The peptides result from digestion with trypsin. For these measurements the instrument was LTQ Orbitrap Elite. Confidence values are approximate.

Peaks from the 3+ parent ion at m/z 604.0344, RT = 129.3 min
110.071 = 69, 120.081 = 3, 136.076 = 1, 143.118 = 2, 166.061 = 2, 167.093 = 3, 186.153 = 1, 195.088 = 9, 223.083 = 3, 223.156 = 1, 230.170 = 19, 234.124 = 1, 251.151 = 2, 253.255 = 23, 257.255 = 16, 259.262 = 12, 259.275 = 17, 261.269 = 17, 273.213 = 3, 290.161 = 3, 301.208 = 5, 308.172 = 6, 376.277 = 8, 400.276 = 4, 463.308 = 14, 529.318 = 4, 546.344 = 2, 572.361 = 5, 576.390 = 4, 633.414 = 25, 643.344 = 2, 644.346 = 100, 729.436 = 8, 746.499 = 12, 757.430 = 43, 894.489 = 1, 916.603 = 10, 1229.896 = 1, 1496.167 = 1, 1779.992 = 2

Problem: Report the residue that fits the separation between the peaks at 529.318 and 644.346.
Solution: Here the gap is 115.028, a match for aspartate (D) with its residue mass of 115.027.

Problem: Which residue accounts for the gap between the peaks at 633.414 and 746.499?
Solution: A residue mass of 113.084, that of leucine or isoleucine (L/I), matches the observed gap of 113.085.

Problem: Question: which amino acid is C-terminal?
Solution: Residue: lysine (K).

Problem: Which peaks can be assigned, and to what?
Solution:
110.07 imm(H)
167.09 HG-CO internal
195.09 HG internal
223.16 IH-CO internal
230.17 whole tag
251.15 IH internal
273.21 a1+
301.21 b1+
308.17 IHG internal
376.28 y1+
400.28 b2+
463.31 y2+
529.32 b3+
576.39 y3+
633.41 y4+
644.35 b4+
729.44 a5+
746.50 y5+
757.43 b5+
894.49 b6+
916.60 y7+

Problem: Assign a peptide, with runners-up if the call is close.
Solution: (tmt)-AVEDIHGLIGLSK(tmt)
Match confidence: 0.99
Also possible: none close

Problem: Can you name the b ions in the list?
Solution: b1, b2, b3, b4, b5 and b6.

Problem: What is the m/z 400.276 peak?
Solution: Ion: b2+. m/z: 400.276. Corresponds to the first 2 residues (AV), charge 1+.

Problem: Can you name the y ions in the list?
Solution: y1, y2, y3, y4, y5 and y7.